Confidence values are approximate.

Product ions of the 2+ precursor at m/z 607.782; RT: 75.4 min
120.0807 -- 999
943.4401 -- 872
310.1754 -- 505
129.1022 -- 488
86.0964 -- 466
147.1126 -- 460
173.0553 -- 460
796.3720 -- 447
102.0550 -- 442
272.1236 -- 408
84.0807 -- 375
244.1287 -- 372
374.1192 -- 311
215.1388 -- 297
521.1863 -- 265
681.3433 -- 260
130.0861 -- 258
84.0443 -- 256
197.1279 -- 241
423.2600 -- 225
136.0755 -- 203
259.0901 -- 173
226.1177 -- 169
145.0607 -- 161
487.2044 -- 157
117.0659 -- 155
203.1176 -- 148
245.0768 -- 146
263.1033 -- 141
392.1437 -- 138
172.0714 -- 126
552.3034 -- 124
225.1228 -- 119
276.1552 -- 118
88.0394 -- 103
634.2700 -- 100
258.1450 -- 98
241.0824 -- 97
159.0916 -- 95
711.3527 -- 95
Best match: DGVFDEELYK
Certainty: 99%
Alternatives: -
Modified residues: none; Calculated mass: 1213.5503 Da; Bond coverage: 8 of 9; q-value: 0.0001
Ions assigned: 84.0443: imm E-H2O, 84.0807: imm K-NH3, 86.0964: imm L/I, 88.0394: a1, 102.0550: imm E, 120.0807: imm F, 129.1022: y1-H2O, 130.0861: y1-NH3, 136.0755: imm Y, 145.0607: a2, 147.1126: y1, 173.0553: b2, 241.0824: EE-H2O internal, 244.1287: a3, 245.0768: DE internal, 259.0901: EE internal, 263.1033: FD internal, 272.1236: b3, 310.1754: y2, 374.1192: DEE internal, 392.1437: FDE internal, 423.2600: y3, 487.2044: DEEL internal, 521.1863: FDEE internal, 552.3034: y4, 681.3433: y5, 796.3720: y6, 943.4401: y7

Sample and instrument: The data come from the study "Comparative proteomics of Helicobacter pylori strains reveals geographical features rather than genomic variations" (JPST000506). Recorded for this sample: organism: Helicobacter pylori. Proteins were proteolysed with trypsin.